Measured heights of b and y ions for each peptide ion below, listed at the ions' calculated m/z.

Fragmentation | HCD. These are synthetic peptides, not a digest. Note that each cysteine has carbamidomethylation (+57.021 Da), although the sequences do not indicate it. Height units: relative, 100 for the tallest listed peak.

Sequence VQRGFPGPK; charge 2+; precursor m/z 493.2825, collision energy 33
147.113   11 y(1)
228.134   6 b(2)
244.166   53 y(2)
294.666   2 b(5)²⁺
301.187   16 y(3)
343.193   2 b(6)²⁺
371.703   7 b(7)²⁺
379.719   2 y(7)²⁺
384.235   7 b(3)
398.240   43 y(4)
420.230   3 b(8)²⁺
441.257   5 b(4)
443.748   10 y(8)²⁺
545.308   2 y(5)
588.325   58 b(5)
602.330   9 y(6)
685.378   6 b(6)
742.399   100 b(7)
758.431   5 y(7)
839.452   1 b(8)
886.489   5 y(8)

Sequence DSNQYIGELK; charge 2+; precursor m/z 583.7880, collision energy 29
147.113   19 y(1)
203.066   19 b(2)
260.197   42 y(2)
317.109   9 b(3)
389.239   7 y(3)
425.737   3 y(7)²⁺
445.168   21 b(4)
446.261   100 y(4)
482.759   11 y(8)²⁺
526.275   2 y(9)²⁺
559.345   74 y(5)
608.231   15 b(5)
721.315   3 b(6)
722.408   90 y(6)
778.337   1 b(7)
850.467   29 y(7)
907.379   2 b(8)
964.510   20 y(8)
1020.463   1 b(9)

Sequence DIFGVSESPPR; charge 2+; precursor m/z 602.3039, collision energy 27
175.119   2 y(1)
229.118   36 b(2)
272.172   3 y(2)
293.153   1 y(5)²⁺
336.669   1 y(6)²⁺
369.224   27 y(3)
376.187   15 b(3)
386.203   4 y(7)²⁺
414.714   1 y(8)²⁺
433.208   31 b(4)
456.257   28 y(4)
488.248   30 y(9)²⁺
532.277   9 b(5)
544.790   1 y(10)²⁺
585.299   18 y(5)
619.309   2 b(6)
672.331   100 y(6)
748.351   1 b(7)
771.400   15 y(7)
828.421   50 y(8)
835.383   1 b(8)
932.436   1 b(9)
975.489   33 y(9)

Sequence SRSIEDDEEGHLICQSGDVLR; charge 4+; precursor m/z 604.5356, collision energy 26
175.119   9 y(1)
244.140   2 b(2)
287.153   4 b(5)²⁺
288.203   13 y(2)
323.680   6 y(6)²⁺
344.667   3 b(6)²⁺
387.271   22 y(3)
387.709   3 y(7)²⁺
402.180   6 b(7)²⁺
444.257   12 b(4)
466.701   5 b(8)²⁺
467.724   7 y(8)²⁺
494.567   3 b(13)³⁺
502.298   22 y(4)
531.223   4 b(9)²⁺
559.320   100 y(5)
573.299   18 b(5)
619.607   23 b(16)³⁺
628.263   31 b(11)²⁺
646.352   77 y(6)
677.848   5 y(12)²⁺
684.805   72 b(12)²⁺
688.326   14 b(6)
741.347   98 b(13)²⁺
774.410   16 y(7)
803.353   16 b(7)
806.891   7 y(14)²⁺
821.362   44 b(14)²⁺
864.404   3 y(15)²⁺
885.392   22 b(15)²⁺
932.396   6 b(8)
934.441   4 y(8)
1014.932   2 b(18)²⁺
1061.438   2 b(9)
1118.460   3 b(10)

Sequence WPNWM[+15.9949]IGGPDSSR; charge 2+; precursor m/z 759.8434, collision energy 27
175.119   26 y(1)
349.183   32 y(3)
561.256   16 y(10)²⁺
561.263   16 y(5)
618.277   42 y(11)²⁺
618.284   42 y(6)
666.804   95 y(12)²⁺
675.306   100 y(7)
788.390   33 y(8)
1121.504   33 y(10)
1170.504   18 b(10)
1235.547   28 y(11)

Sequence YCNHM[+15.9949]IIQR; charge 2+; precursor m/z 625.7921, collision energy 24
175.119   62 y(1)
303.178   57 y(2)
324.101   78 b(2)
416.262   38 y(3)
464.245   95 y(7)²⁺
529.346   57 y(4)
544.260   100 y(8)²⁺
575.203   23 b(4)
676.381   51 y(5)
813.440   75 y(6)
835.323   36 b(6)
927.483   84 y(7)
948.407   42 b(7)
1076.465   50 b(8)

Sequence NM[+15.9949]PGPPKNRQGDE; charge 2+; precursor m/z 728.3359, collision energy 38
148.060   2 y(1)
262.086   55 b(2)
263.087   5 y(2)
416.160   4 b(4)
423.707   2 y(7)²⁺
472.233   14 y(8)²⁺
520.760   76 y(9)²⁺
549.270   28 y(10)²⁺
597.296   2 b(11)²⁺
597.797   100 y(11)²⁺
604.269   7 y(5)
654.809   1 b(12)²⁺
671.314   3 y(12)²⁺
718.311   12 y(6)
846.406   6 y(7)
943.459   37 y(8)
1040.512   37 y(9)
1097.533   25 y(10)
1194.586   88 y(11)